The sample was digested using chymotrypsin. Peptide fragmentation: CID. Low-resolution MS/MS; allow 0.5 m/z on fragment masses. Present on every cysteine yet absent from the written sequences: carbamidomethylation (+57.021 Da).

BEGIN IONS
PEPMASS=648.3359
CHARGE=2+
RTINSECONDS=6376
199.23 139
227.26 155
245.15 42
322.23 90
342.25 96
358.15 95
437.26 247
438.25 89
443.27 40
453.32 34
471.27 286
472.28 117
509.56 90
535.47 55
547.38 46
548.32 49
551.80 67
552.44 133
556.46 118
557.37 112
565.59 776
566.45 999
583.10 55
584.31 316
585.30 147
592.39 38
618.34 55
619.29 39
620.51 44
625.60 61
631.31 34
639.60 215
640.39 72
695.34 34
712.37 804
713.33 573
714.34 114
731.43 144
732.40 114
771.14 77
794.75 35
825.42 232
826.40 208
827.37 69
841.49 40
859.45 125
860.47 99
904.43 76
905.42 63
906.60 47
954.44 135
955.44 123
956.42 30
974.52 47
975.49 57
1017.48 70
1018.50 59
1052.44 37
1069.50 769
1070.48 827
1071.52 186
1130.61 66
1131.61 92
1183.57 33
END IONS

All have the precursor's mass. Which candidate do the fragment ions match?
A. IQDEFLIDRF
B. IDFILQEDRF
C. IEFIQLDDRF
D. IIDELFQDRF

D fits best.

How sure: very strong, 99%
Peak assignments: 712.37 y(5), 1069.50 y(8), 584.31 b(5), 471.27 b(4), 437.26 y(3), 825.42 y(6), 639.60 precursor-18^2+, 227.26 b(2), 585.30 b(5) isotope, 731.43 b(6), 199.23 a(2), 954.44 y(7), 859.45 b(7), 472.28 b(4) isotope, 342.25 b(3), 322.23 y(2), 438.25 y(3) isotope, 1130.61 b(9), 535.47 y(8)^2+, 548.32 y(4)-17, 974.52 b(8), 547.38 y(4)-18, 443.27 a(4), 841.49 b(7)-18, 1052.44 y(8)-17, 695.34 y(5)-17, 453.32 b(4)-18